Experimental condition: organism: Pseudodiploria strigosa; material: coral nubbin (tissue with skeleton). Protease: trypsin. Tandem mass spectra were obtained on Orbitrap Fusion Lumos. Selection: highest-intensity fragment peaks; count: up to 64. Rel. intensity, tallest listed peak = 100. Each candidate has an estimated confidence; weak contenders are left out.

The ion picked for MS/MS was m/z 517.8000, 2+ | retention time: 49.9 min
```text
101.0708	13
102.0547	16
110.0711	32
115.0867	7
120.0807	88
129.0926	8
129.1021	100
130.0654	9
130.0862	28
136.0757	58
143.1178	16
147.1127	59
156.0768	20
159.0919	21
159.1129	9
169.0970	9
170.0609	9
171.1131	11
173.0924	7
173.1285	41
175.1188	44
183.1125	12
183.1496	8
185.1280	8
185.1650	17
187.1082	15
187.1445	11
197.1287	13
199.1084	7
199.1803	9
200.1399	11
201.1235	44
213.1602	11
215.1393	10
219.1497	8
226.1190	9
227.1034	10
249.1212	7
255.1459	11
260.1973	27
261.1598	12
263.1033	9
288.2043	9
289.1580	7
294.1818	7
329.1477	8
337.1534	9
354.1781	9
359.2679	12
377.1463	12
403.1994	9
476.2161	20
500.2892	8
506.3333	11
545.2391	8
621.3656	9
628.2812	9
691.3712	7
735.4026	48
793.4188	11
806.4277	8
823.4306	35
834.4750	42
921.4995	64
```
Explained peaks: 147.1127 = y1 +K, 260.1973 = y2 +L, 359.2679 = y3 +V, 506.3333 = y4 +F, 621.3656 = y5 +D, 735.4026 = y6 +N, 834.4750 = y7 +V, 921.4995 = y8 +S, 201.1235 = b2 +LS, 129.1021 = y1-H2O, 130.0862 = y1-NH3, 183.1125 = b2-H2O, 173.1285 = a2, 329.1477 = int(VND), 377.1463 = int(NDF), 476.2161 = int(VNDF), 120.0807 = imm F
Ranking:
  LSVNDFVLK	0.99
Mods: none
Chemical formula: C48H79N11O14
Error: +4.5 ppm
Cleavages seen: 8 of 8
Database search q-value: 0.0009
Neutral mass: 1033.585 Da
Stretches of unproven order: none